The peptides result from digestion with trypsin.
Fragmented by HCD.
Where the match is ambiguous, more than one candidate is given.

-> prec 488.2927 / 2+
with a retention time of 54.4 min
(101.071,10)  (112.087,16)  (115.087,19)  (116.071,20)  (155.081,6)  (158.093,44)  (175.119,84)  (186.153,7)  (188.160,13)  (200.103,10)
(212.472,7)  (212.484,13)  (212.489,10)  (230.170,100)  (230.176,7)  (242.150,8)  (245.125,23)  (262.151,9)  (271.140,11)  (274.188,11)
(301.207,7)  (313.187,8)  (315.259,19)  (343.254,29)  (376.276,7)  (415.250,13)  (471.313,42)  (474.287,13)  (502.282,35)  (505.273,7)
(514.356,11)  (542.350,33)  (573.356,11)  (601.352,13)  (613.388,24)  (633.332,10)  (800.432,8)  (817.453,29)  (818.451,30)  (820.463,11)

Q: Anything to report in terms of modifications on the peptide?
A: Yes, list a TMT 6/10/11-plex tag on the N-terminus.

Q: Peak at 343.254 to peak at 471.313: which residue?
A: The difference is 128.059, which corresponds to glutamine (Q), residue mass 128.059.

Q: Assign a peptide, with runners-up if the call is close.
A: (+229.16)-LQAATSR (0.99)

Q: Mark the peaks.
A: intact tag = 230.170, y1 = 175.119, y1-17 = 158.093, b2 = 471.313, b3 = 542.350, b1 = 343.254, b4 = 613.388, y2-17 = 245.125, a1 = 315.259, imm(R-17) = 112.087, int QAA = 271.140, a3 = 514.356, int QA = 200.103, imm(Q) = 101.071, y6 = 633.332, y2 = 262.151, y5 = 505.273

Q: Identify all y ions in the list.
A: y1, y2, y5 and y6.

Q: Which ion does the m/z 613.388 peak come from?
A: m/z 613.388, ion b4, the first 4 residues (LQAA), charge 1+.

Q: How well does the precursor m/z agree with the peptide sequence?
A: Compared with the calculated m/z (488.2929), the error amounts to -0.3 ppm.

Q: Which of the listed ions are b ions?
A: b1, b2, b3 and b4.